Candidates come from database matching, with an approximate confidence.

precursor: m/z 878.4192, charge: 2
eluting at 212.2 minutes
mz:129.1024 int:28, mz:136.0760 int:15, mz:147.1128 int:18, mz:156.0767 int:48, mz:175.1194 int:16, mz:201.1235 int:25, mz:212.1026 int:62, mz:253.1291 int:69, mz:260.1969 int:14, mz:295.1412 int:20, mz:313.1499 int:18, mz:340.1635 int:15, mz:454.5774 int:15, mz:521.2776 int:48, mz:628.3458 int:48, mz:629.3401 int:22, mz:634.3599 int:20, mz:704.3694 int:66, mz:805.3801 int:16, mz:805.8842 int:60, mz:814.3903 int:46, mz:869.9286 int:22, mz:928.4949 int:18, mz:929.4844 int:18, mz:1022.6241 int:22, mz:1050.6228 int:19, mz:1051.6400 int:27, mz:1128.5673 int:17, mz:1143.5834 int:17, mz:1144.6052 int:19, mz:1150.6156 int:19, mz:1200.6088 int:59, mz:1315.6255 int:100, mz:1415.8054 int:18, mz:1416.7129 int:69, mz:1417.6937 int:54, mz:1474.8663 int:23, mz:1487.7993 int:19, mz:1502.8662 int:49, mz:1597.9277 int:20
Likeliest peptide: AGPNTN(deam)GSQFFIC(cam)TIK
Confidence: 99%
Intensity explained: 38%
Backbone bonds with an ion: 10 of 15
Species: Homo sapiens
Neutral mass: 1754.824 Da
Peak labels:
129.1024: y1-H2O
147.1128: y1
260.1969: y2
295.1412: internal PNT-H2O
313.1499: internal PNT
340.1635: b4
521.2776: y4
634.3599: y5
805.3801: y14-H2O^2
805.8842: y14-NH3^2
814.3903: y14^2
928.4949: y7
1143.5834: y9
1200.6088: y10
1315.6255: y11

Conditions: Origin (species): Homo sapiens. The experiment used HCD for fragmentation.